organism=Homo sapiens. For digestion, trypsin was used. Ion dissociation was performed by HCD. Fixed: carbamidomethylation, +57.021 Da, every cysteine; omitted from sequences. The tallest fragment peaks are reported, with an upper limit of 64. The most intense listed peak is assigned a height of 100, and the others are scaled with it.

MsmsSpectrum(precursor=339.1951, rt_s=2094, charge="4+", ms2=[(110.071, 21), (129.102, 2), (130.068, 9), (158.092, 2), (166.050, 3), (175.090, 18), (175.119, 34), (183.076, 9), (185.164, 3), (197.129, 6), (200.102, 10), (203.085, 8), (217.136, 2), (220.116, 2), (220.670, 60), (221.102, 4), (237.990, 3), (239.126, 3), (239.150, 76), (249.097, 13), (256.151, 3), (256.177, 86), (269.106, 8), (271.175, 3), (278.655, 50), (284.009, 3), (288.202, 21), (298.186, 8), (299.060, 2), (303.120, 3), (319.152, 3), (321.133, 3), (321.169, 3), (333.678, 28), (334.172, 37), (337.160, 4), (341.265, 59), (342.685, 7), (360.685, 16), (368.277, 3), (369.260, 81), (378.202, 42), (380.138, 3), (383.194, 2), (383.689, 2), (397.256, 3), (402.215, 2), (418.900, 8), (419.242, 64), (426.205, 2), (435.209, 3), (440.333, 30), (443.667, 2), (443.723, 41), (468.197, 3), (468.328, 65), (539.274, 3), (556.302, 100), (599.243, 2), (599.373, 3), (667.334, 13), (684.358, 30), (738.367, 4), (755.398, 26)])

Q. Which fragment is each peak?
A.
ion	m/z
imm H	110.071
y1-NH3	158.092
internal-MA-CO	175.090
y1	175.119
internal-AQ	200.102
internal-MA	203.085
b2-NH3	239.150
b2	256.177
internal-HM	269.106
y2-NH3	271.175
y4^2	278.655
y2	288.202
y5-NH3^2	334.172
internal-AQH	337.160
a3	341.265
y5^2	342.685
b3	369.260
y6^2	378.202
y3-NH3	402.215
y10^3	418.900
y3	419.242
y7-NH3^2	435.209
a4	440.333
y7^2	443.723
b4	468.328
y4-NH3	539.274
y4	556.302
b5	599.373
y5-NH3	667.334
y5	684.358
y6-NH3	738.367
y6	755.398

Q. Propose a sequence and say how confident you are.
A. VRLVMAQHMIR 99%

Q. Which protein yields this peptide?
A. Large proline-rich protein BAG6 (BAG6, P46379), residues 164 to 174.

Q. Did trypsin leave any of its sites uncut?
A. Cleavage was missed after R2, for a total of 1.